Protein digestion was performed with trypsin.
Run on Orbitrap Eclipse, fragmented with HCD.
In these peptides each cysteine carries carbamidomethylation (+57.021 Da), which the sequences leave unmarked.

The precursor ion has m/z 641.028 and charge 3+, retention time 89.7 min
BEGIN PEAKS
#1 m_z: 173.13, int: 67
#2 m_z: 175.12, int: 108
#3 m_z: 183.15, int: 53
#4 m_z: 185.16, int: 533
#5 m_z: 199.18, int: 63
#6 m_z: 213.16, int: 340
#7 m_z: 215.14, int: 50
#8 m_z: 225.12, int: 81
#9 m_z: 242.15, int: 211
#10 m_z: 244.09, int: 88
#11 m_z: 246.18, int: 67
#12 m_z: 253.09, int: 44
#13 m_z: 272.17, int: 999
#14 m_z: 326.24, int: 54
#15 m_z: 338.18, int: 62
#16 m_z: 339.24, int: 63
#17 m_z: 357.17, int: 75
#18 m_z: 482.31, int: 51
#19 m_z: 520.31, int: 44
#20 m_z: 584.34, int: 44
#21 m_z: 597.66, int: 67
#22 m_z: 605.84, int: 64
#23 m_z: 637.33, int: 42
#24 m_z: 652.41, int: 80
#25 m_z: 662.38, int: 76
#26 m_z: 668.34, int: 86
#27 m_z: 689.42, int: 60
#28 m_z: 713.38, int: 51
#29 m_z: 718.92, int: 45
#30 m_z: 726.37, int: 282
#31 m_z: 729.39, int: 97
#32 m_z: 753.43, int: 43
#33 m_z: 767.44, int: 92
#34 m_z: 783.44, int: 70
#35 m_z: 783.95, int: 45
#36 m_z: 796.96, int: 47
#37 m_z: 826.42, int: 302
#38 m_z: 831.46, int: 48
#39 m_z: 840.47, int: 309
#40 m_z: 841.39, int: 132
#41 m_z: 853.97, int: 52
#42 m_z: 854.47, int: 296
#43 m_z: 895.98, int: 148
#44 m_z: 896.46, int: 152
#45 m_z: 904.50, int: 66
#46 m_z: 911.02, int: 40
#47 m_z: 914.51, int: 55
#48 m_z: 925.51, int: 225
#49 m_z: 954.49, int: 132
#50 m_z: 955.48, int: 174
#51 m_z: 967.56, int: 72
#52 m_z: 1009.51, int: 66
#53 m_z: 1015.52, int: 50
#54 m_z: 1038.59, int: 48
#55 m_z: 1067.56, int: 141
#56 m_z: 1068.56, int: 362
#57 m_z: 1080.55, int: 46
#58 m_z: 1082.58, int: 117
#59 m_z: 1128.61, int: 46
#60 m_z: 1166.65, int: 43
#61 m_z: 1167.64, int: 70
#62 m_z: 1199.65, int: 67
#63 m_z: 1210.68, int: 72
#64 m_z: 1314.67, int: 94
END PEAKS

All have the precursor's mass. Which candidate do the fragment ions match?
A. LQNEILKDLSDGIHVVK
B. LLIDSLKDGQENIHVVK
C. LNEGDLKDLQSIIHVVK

It's A: LQNEILKDLSDGIHVVK. Match counts for b and y ions: 16 for A, 4 for B and 5 for C.

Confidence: almost certain
What each peak is:
- 173.13: y3²⁺
- 225.12: b2-NH3
- 242.15: b2
- 246.18: y2
- 338.18: b3-H2O
- 482.31: y4
- 605.84: y11²⁺
- 652.41: y6
- 662.38: y12²⁺
- 718.92: y13²⁺
- 767.44: y7
- 783.44: y14²⁺
- 831.46: y15-H2O²⁺
- 840.47: y15²⁺
- 854.47: y8
- 895.98: y16-NH3²⁺
- 904.50: y16²⁺
- 967.56: y9
- 1082.58: y10
- 1210.68: y11